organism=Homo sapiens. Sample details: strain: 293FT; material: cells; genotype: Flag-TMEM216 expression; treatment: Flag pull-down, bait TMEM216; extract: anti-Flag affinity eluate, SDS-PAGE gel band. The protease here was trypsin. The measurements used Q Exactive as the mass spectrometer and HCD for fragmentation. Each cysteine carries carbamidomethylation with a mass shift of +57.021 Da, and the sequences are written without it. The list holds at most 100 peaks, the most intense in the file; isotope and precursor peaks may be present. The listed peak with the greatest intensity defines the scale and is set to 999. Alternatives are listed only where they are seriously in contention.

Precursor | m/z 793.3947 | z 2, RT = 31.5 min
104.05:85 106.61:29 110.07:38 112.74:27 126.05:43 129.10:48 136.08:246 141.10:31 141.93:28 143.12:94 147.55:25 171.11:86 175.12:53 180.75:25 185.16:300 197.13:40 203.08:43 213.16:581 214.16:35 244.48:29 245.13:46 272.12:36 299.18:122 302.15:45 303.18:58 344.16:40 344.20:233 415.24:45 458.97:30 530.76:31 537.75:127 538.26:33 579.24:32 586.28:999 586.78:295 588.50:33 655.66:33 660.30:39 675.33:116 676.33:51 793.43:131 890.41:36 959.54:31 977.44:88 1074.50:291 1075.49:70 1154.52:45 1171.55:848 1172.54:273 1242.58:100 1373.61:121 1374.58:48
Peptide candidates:
- VLMAPPSMVNNEQR, probability 99%
Formula: C66H112N20O21S2
Explained intensity: 74%
Cleavages seen: 9 of 13
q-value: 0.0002
Protein match: Exportin-4 (XPO4, Q9C0E2)
Residues: 21-34
Neutral mass: 1584.775 Da
Assignments: 175.12 (y1), 303.18 (y2), 660.30 (y5), 890.41 (y7), 977.44 (y8), 1074.50 (y9), 537.75 (y9 2+), 1171.55 (y10), 586.28 (y10 2+), 1242.58 (y11), 1373.61 (y12), 213.16 (b2), 344.20 (b3), 415.24 (b4), 1154.52 (y10-NH3), 185.16 (a2), 203.08 (int MA), 245.13 (int LM), 104.05 (immonium M), 214.16 (b2 M+1), 538.26 (y9 2+ M+1), 586.78 (y10 2+ M+1), 1172.54 (y10 M+1)